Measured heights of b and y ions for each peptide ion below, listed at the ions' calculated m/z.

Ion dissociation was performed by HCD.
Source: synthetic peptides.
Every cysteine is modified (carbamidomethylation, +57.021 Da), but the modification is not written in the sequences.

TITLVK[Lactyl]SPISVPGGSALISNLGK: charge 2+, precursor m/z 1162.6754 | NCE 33
[147.113,2] "y1+"
[204.134,5] "y2+"
[215.139,19] "b2+"
[316.187,18] "b3+"
[317.218,3] "y3+"
[429.271,13] "b4+"
[431.261,3] "y4+"
[518.293,17] "y5+"
[528.339,7] "b5+"
[631.377,8] "y6+"
[728.455,3] "b6+"
[744.461,6] "y7+"
[815.487,7] "b7+"
[815.499,7] "y8+"
[902.531,3] "y9+"
[959.552,3] "y10+"
[1016.573,3] "y11+"
[1025.624,1] "b9+"
[1113.626,100] "y12+"
[1212.695,9] "y13+"
[1299.727,12] "y14+"
[1412.811,1] "y15+"
[1509.852,31] "b15+"
[1509.864,31] "y16+"
[1596.896,14] "y17+"
[1797.012,7] "y18+"
[1896.080,1] "y19+"

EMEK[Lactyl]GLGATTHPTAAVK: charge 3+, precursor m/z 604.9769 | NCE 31
[147.113,71] "y1+"
[159.113,4] "y3++"
[246.181,14] "y2+"
[261.090,16] "b2+"
[317.218,5] "y3+"
[362.211,7] "y7++"
[409.192,3] "b7++"
[412.735,6] "y8++"
[463.259,18] "y9++"
[498.777,5] "y10++"
[527.288,100] "y11++"
[583.830,33] "y12++"
[586.356,58] "y6+"
[590.249,2] "b4+"
[612.341,76] "y13++"
[647.271,2] "b5+"
[662.814,1] "b12++"
[712.399,23] "y14++"
[713.338,6] "b13++"
[723.415,33] "y7+"
[748.856,2] "b14++"
[760.355,1] "b6+"
[776.920,25] "y15++"
[824.462,26] "y8+"
[925.510,22] "y9+"
[1053.569,11] "y11+"
[1166.653,7] "y12+"
[1223.674,15] "y13+"

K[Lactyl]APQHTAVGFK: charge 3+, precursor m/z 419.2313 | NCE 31
[147.113,57] "y1+"
[225.639,2] "y4++"
[249.140,1] "b4++"
[261.158,1] "y5++"
[272.160,52] "b2+"
[294.181,10] "y2+"
[311.682,1] "y6++"
[317.669,13] "b5++"
[351.203,28] "y3+"
[368.193,10] "b6++"
[380.211,14] "y7++"
[403.711,7] "b7++"
[444.240,7] "y8++"
[450.271,25] "y4+"
[453.246,1] "b8++"
[481.756,2] "b9++"
[492.767,100] "y9++"
[497.272,11] "b4+"
[521.308,32] "y5+"
[528.285,28] "y10++"
[622.356,37] "y6+"
[634.331,9] "b5+"
[759.415,43] "y7+"
[806.416,2] "b7+"
[887.473,9] "y8+"
[905.484,1] "b8+"
[962.505,7] "b9+"
[984.526,1] "y9+"

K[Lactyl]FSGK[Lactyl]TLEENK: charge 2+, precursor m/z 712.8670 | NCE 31
[147.113,100] "y1+"
[261.156,42] "y2+"
[348.192,32] "b2+"
[390.198,9] "y3+"
[435.224,39] "b3+"
[492.245,16] "b4+"
[518.271,4] "b8++"
[519.241,16] "y4+"
[582.793,4] "b9++"
[632.325,29] "y5+"
[692.361,2] "b5+"
[733.373,36] "y6+"
[906.493,5] "b7+"
[933.489,4] "y7+"
[990.510,20] "y8+"
[1035.536,4] "b8+"
[1077.542,89] "y9+"
[1164.578,6] "b9+"
[1224.611,28] "y10+"
[1278.621,3] "b10+"

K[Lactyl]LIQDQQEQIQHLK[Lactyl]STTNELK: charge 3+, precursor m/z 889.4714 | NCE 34
[147.113,23] "y1+"
[260.197,25] "y2+"
[314.207,100] "b2+"
[389.239,6] "y3+"
[427.292,58] "b3+"
[503.282,10] "y4+"
[555.350,5] "b4+"
[604.330,13] "y5+"
[621.838,8] "y10++"
[670.377,5] "b5+"
[685.867,2] "y11++"
[705.378,12] "y6+"
[742.409,4] "y12++"
[792.410,36] "y7+"
[798.436,6] "b6+"
[806.439,4] "y13++"
[870.960,9] "y14++"
[926.494,12] "b7+"
[934.989,6] "y15++"
[992.526,31] "y8+"
[999.019,11] "y16++"
[1056.532,24] "y17++"
[1105.610,24] "y9+"
[1120.561,17] "y18++"
[1177.103,26] "y19++"
[1233.645,6] "y20++"
[1242.669,37] "y10+"
[1370.727,20] "y11+"
[1483.812,10] "y12+"
[1561.797,4] "b12+"
[1611.870,6] "y13+"
[1740.913,5] "y14+"

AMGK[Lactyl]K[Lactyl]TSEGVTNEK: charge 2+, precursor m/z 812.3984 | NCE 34
[147.113,14] "y1+"
[203.085,22] "b2+"
[276.155,9] "y2+"
[390.198,15] "y3+"
[460.222,18] "b4+"
[491.246,48] "y4+"
[590.314,10] "y5+"
[647.336,40] "y6+"
[660.339,7] "b5+"
[776.378,17] "y7+"
[863.411,42] "y8+"
[964.458,100] "y9+"
[1164.574,78] "y10+"
[1421.712,22] "y12+"

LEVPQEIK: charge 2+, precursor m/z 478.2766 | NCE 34
[147.113,20] "y1+"
[243.134,100] "b2+"
[260.197,9] "y2+"
[307.679,12] "y5++"
[389.239,9] "y3+"
[517.298,5] "y4+"
[567.314,11] "b5+"
[614.351,95] "y5+"
[696.356,8] "b6+"
[713.419,39] "y6+"
[842.462,9] "y7+"

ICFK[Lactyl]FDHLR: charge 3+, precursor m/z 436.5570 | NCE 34
[175.119,39] "y1+"
[213.135,5] "y3++"
[270.648,2] "y4++"
[274.122,5] "b2+"
[288.203,19] "y2+"
[344.182,3] "y5++"
[425.262,84] "y3+"
[444.240,23] "y6++"
[517.775,7] "y7++"
[540.289,37] "y4+"
[621.307,6] "b4+"
[687.357,100] "y5+"
[887.473,65] "y6+"
[1034.542,10] "y7+"

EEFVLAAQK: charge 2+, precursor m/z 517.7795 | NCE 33
[147.113,15] "y1+"
[259.092,30] "b2+"
[265.668,1] "y5++"
[275.171,16] "y2+"
[315.203,1] "y6++"
[346.208,33] "y3+"
[406.161,8] "b3+"
[417.246,59] "y4+"
[505.229,1] "b4+"
[530.330,100] "y5+"
[629.398,36] "y6+"
[760.388,1] "b7+"
[776.466,36] "y7+"
[905.509,3] "y8+"

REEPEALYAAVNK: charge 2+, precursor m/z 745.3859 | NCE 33
[147.113,36] "y1+"
[261.156,85] "y2+"
[360.224,25] "y3+"
[413.209,26] "b7++"
[415.194,22] "b3+"
[431.261,10] "y4+"
[494.740,48] "b8++"
[530.259,27] "b9++"
[641.289,13] "b5+"
[712.326,26] "b6+"
[825.410,100] "b7+"
[988.473,30] "b8+"
[1059.510,35] "b9+"
[1130.548,80] "b10+"
[1229.616,53] "b11+"
[1343.659,24] "b12+"

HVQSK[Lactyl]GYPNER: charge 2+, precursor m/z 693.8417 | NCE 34
[175.119,16] "y1+"
[237.135,58] "b2+"
[365.193,10] "b3+"
[515.257,19] "y4+"
[678.321,7] "y5+"
[735.342,26] "y6+"
[872.426,4] "b7+"
[935.458,16] "y7+"
[1022.490,46] "y8+"
[1150.549,100] "y9+"
[1249.617,37] "y10+"